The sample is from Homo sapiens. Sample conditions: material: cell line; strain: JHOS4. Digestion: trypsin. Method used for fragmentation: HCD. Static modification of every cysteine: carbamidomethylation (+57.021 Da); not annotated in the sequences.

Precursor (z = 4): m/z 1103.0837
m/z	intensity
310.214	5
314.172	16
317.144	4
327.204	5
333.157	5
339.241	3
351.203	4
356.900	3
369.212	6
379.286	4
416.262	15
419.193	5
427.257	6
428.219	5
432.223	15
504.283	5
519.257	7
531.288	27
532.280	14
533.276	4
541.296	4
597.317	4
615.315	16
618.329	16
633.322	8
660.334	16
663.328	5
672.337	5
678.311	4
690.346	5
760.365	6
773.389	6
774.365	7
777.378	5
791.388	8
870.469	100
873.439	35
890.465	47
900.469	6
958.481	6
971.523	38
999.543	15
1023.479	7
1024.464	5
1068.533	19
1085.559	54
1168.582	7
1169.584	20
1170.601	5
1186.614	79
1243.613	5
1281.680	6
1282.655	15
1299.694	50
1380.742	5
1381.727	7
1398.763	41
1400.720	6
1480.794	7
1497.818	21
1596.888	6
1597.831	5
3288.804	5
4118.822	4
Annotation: 416.262 -> y3; 531.288 -> y4; 660.334 -> y5; 870.469 -> y7; 971.523 -> y8; 1085.559 -> y9; 1186.614 -> y10; 1299.694 -> y11; 1398.763 -> y12; 1497.818 -> y13; 1596.888 -> y14; 314.172 -> b3; 427.257 -> b4; 541.296 -> b5; 791.388 -> b7; 890.465 -> b8; 1068.533 -> y9-NH3; 1168.582 -> y10-H2O; 1169.584 -> y10-NH3; 1281.680 -> y11-H2O; 1282.655 -> y11-NH3; 1380.742 -> y12-H2O; 1381.727 -> y12-NH3; 1480.794 -> y13-NH3; 999.543 -> y18-H2O(2+); 773.389 -> b7-H2O; 774.365 -> b7-NH3; 873.439 -> b8-NH3; 1170.601 -> b11-NH3; 310.214 -> PLV internal; 317.144 -> TNT internal; 327.204 -> QVV internal; 333.157 -> GFQ internal; 369.212 -> PVTA internal; 419.193 -> YTGP internal; 432.223 -> GFQV internal; 532.280 -> PVTAY internal; 633.322 -> PVTAYT internal
Candidate: LAELNSYVPVTAYTGPLVEDFLSGFQVVVLTNTPLEDQLR at M+1 - 90%
Molecular formula: C202H315N47O63
Calculated monoisotopic mass: 4407.2890 Da
Bond coverage: 16 of 39
Measured neutral mass: 4408.306 Da (M+1 peak)